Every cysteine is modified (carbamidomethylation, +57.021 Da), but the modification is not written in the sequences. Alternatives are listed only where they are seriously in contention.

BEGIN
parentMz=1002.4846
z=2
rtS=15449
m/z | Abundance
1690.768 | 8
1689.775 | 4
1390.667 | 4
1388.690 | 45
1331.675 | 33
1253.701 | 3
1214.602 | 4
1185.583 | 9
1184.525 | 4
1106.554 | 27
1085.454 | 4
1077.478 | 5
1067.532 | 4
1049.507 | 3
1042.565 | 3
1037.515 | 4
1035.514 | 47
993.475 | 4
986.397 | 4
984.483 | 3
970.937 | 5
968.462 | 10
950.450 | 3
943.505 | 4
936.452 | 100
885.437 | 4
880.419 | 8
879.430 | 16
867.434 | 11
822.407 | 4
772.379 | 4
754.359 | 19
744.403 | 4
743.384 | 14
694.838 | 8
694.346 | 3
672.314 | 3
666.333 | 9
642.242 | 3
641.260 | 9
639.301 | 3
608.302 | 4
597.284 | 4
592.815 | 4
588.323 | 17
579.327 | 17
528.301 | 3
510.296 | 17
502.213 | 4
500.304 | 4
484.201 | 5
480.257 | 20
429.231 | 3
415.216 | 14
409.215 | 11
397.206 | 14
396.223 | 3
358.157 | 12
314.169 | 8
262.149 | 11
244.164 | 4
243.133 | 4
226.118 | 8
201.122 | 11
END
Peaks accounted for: b2 201.122; internal PQ 226.118; y2 262.149; internal PQAV 396.223; y3 409.215; b4 429.231; y4 480.257; y5 579.327; b6-H2O 597.284; y13²⁺ 666.333; b7 672.314; y6 694.346; y14²⁺ 694.838; y7 822.407; y8 879.430; y9 936.452; b10-H2O 950.450; b10 968.462; prec-NH3²⁺ 993.475; y10 1035.514; b11-H2O 1049.507; b11 1067.532; y11 1106.554; y13 1331.675; y14 1388.690; y17 1689.775; y17 M+1 1690.768
Best hit: SLLDGEGPQAVGGQDVAFSR via the M+1 peak
Reliability: 0.90
Other possibilities: none close
Mods: none; Calculated mass: 2001.9756 Da; Bonds covered: 15 of 19; Measured neutral mass: 2002.955 Da (M+1 peak); Residues the ladder does not order: S1-L2, G5-E6, P8-Q9, S19-R20

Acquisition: The origin of the sample is Homo sapiens. Proteins were proteolysed with trypsin. The peptide ions were fragmented by HCD.